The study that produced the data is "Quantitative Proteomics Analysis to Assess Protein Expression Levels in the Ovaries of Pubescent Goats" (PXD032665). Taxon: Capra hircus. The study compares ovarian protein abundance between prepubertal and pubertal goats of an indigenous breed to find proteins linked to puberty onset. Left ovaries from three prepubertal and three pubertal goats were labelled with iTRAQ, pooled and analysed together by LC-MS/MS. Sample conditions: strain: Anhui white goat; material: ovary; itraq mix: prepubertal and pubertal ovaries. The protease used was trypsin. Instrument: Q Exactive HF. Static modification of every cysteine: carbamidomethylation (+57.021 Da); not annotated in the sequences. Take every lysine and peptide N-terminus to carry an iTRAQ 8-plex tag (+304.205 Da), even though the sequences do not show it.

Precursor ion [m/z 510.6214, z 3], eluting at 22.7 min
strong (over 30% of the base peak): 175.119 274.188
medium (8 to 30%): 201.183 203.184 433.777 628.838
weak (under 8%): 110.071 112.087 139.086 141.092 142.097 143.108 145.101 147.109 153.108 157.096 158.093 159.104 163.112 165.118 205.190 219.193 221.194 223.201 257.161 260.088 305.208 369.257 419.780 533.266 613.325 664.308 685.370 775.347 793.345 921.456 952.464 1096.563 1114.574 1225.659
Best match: KEMSGDVR, probability 99%
Modified residues: only the fixed ones; Formula: C50[13C]14H112N18[15N]2O20S; Monoisotopic mass: 1528.8493 Da; Error: -4.5 ppm; Matched intensity: 57%; Precursor neutral mass: 1528.842 Da; Order not fixed by the main ion series: S4-D6
Explained peaks: {"274.188": "y2+", "175.119": "y1+", "628.838": "b6++", "433.777": "b2++", "369.257": "b1++", "257.161": "y2-NH3+", "793.345": "y7+", "158.093": "y1-NH3+", "664.308": "y6+", "533.266": "y5+", "112.087": "imm. R-NH3", "260.088": "int(SGD)", "775.347": "y7-H2O+"}